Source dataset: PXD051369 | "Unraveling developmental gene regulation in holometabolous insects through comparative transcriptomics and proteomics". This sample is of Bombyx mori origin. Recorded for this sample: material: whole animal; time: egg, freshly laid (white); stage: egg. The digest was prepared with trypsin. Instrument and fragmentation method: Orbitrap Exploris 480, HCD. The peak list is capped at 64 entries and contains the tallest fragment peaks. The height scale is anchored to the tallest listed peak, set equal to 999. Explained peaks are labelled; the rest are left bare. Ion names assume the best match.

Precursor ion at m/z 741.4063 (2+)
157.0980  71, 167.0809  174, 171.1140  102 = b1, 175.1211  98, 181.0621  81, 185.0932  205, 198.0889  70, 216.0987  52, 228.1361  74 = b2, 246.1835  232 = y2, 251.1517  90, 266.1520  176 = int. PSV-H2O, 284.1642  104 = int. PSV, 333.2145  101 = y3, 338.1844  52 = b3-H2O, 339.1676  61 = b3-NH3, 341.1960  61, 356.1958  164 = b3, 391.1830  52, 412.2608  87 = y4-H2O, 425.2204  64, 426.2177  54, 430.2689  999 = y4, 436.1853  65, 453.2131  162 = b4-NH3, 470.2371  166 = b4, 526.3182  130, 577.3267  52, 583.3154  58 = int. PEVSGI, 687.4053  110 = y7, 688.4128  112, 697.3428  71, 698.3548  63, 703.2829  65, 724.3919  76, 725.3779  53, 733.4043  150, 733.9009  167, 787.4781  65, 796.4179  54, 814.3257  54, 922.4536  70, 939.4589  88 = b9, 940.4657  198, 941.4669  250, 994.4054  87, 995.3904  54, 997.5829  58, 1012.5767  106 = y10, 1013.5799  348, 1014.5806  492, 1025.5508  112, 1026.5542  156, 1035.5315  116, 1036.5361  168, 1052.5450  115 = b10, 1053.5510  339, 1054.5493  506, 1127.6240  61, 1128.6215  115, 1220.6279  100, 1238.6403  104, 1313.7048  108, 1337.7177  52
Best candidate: (ac)-KGQNPEVSGIPSVK
Certainty: fairly high
Close rivals: -
Modified residues: acetylation on the N-terminus; Molecular formula: C64H108N18O22; Calculated mass: 1480.7886 Da; Intensity explained: 34%; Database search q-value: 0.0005; Measured neutral mass: 1480.798 Da